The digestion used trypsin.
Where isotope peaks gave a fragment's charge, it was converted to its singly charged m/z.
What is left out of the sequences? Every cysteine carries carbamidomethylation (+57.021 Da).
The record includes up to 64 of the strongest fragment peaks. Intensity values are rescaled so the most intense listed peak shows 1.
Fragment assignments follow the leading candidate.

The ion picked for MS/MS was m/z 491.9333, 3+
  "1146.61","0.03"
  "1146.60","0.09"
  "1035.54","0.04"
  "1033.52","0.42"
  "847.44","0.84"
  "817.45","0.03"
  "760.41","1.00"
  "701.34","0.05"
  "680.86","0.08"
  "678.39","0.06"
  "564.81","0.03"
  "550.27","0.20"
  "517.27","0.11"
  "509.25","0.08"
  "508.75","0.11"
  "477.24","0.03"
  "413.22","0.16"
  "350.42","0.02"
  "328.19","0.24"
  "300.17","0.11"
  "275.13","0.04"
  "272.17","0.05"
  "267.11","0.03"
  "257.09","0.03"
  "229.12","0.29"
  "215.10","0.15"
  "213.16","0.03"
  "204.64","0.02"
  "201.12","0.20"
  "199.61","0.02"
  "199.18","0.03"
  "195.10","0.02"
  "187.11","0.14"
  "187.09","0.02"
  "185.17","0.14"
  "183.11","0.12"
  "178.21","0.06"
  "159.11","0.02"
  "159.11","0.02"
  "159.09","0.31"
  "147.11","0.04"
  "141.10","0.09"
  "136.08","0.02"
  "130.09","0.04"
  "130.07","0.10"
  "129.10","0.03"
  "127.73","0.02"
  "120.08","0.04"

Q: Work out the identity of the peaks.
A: {"y1-H2O+": 129.10, "y1-NH3+": 130.09, "y1+": 147.11, "imm(W)": 159.09, "internal VL-CO": 185.17, "internal DV-CO": 187.11, "a2+": 201.12, "internal VL": 213.16, "internal DV": 215.10, "b2+": 229.12, "internal HE": 267.11, "internal LW-CO": 272.17, "internal HH": 275.13, "internal LW": 300.17, "b3+": 328.19, "y3+": 413.22, "y8-NH3++": 508.75, "y8++": 517.27, "y4+": 550.27, "y9-H2O++": 564.81, "y11++": 680.86, "y6+": 760.41, "y7+": 847.44, "y8+": 1033.52, "y9+": 1146.60}

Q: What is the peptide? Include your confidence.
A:
* LDVLWSPIHHEK: almost certain